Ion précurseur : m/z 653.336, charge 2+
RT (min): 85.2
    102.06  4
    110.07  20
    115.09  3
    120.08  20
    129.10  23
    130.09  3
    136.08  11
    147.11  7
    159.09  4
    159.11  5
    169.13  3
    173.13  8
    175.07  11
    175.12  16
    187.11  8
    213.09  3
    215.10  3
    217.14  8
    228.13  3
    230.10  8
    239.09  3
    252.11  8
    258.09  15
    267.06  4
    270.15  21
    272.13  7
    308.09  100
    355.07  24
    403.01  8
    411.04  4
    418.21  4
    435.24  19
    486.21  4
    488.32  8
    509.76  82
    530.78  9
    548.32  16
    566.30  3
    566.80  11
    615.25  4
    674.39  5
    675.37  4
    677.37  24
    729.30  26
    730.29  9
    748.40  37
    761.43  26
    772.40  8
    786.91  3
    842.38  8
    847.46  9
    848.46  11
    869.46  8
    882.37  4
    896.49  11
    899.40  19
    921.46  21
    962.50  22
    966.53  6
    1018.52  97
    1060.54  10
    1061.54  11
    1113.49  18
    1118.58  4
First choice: SSLPC(+57.02)SWSLLR (confident)
Mods: carbamidomethylation on C5 | Monoisotopic mass: 1304.6547 Da | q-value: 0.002 | Protein match: Secreted protein, putative (8032525, B7PWS8) | Observed mass: 1304.657 Da
What each peak is: 175.12 -> y1 | 488.32 -> y4 | 674.39 -> y5 | 761.43 -> y6 | 921.46 -> y7 | 1018.52 -> y8 | 509.76 -> y8 2+ | 566.30 -> y9 2+ | 175.07 -> b2 | 270.15 -> b3-H2O | 159.09 -> Imm-W
Likely co-fragmented peptide: HNSFENLGVDVAELPYR, 3+, precursor 653.99. Ions: 252.11 -> b2 | 435.24 -> y3 | 486.21 -> b4 | 548.32 -> y4 | 615.25 -> b5 | 677.37 -> y5 | 729.30 -> b6 | 748.40 -> y6 | 842.38 -> b7 | 847.46 -> y7 | 899.40 -> b8 | 962.50 -> y8 | 1113.49 -> b10 | 1118.58 -> y10

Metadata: Recorded for this sample: organism: Ixodes scapularis; material: saliva. The protease here was trypsin. Spectra from Q Exactive.